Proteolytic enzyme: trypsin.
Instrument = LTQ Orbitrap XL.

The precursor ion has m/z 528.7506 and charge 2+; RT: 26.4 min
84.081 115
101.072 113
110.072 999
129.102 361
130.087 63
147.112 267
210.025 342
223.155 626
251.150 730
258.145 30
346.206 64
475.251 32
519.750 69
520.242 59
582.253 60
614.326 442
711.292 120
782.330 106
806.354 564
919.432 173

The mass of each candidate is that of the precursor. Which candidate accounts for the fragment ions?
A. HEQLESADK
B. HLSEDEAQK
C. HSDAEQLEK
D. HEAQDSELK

HLSEDEAQK, candidate B. b and y ions with a match: 2 for A, 9 for B, 2 for C and 2 for D.

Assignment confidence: secure, 99%
Ions assigned:
- y_1 +K, 147.112
- y_3 +AQ, 346.206
- y_4 +E, 475.251
- y_7 +SED, 806.354
- y_8 +L, 919.432
- b_2 +HL, 251.150
- b_5 +SED, 582.253
- b_6 +E, 711.292
- b_7 +A, 782.330
- y_1-H2O, 129.102
- y_1-NH3, 130.087
- y_2-NH3, 258.145
- a_2, 223.155
- parent-H2O++, 519.750
- parent-NH3++, 520.242
- imm. K-NH3, 84.081
- imm. Q, 101.072
- imm. H, 110.072